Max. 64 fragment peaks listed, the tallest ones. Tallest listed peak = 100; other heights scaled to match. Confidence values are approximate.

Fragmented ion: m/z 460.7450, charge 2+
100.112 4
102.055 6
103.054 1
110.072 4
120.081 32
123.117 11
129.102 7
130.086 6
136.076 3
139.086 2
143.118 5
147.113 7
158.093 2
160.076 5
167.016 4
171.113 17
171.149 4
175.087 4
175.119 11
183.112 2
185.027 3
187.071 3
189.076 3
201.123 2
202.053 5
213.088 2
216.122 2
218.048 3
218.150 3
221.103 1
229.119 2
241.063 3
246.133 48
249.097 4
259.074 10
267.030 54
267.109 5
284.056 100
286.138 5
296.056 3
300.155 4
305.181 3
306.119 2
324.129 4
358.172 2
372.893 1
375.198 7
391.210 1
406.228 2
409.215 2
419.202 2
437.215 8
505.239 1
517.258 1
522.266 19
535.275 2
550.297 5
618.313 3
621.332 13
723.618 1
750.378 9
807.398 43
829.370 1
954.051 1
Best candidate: IGEVFAER, 0.99
PTMs: none
Elemental formula: C41H65N11O13
Mass error: -1.0 ppm
Protein: Titin isoform X1 (ttn.2, A0AC58GHF7)
Measured neutral mass: 919.475 Da
Residues whose order the peaks leave open: A6-E7
Peak annotations: y7 at 807.398; Imm-F at 120.081; y4 at 522.266; b2 at 171.113; y5 at 621.332; y1 at 175.119; y6 at 750.378; y3 at 375.198; Imm-E at 102.055; int GEV at 286.138; a2 at 143.118; b3 at 300.155; y1-17 at 158.093; y3-17 at 358.172; y4-17 at 505.239

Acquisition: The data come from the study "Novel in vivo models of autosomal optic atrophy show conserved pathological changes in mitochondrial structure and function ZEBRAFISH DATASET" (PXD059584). Species sampled: Danio rerio. The study tests how loss of Opa1, the gene behind autosomal optic atrophy, affects mitochondrial proteins in vivo, using zebrafish opa1 crispant larvae. Heads of opa1 crispant and buffer-injected control larvae at about 123 hours post fertilisation were compared by label-free proteomics. Experimental condition: material: larval heads. Protease for the digest: trypsin. The mass spectrometer was Q Exactive. Charge deconvolution was applied to those fragments whose charge was readable.